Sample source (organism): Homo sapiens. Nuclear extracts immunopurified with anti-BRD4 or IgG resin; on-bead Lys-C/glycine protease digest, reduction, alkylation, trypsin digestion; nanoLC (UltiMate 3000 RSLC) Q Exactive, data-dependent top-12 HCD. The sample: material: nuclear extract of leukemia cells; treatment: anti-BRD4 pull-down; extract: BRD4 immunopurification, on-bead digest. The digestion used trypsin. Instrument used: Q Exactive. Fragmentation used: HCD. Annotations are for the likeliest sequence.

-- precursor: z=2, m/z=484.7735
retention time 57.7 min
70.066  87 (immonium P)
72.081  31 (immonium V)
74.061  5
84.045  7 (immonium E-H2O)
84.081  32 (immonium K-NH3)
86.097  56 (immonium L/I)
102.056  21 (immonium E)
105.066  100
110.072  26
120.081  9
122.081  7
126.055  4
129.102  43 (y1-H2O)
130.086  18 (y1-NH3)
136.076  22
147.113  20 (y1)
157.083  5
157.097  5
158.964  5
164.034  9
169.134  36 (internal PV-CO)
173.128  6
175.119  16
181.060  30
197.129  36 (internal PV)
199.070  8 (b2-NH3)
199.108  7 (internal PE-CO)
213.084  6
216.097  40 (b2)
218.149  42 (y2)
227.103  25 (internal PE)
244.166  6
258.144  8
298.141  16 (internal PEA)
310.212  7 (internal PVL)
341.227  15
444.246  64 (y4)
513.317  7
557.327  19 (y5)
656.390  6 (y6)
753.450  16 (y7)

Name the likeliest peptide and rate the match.
SQPVLPEAK
Reliability: 0.99
Competing matches: none

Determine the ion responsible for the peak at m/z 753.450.
For m/z 753.450, the assignment is y7: the last 7 residues (PVLPEAK), charge 1+.